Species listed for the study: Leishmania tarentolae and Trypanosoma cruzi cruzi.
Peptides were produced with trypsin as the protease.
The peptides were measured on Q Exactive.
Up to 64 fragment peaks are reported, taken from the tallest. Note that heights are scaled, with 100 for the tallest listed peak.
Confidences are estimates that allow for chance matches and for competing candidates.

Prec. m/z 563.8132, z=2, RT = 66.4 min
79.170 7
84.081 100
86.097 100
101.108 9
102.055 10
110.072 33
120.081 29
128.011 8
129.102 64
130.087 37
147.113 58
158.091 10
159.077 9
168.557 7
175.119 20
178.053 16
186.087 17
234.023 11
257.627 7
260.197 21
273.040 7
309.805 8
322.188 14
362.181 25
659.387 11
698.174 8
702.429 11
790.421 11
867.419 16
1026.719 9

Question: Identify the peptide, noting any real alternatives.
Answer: KAHMWNVIK
Estimated probability: 99%

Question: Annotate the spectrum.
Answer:
| m/z | ion |
|---|---|
| 84.081 | immonium K-17 |
| 86.097 | immonium L/I |
| 101.108 | a1 |
| 110.072 | immonium H |
| 129.102 | y1-18 |
| 130.087 | y1-17 |
| 147.113 | y1 |
| 260.197 | y2 |
| 659.387 | y5 |
| 790.421 | y6 |
| 867.419 | b7 |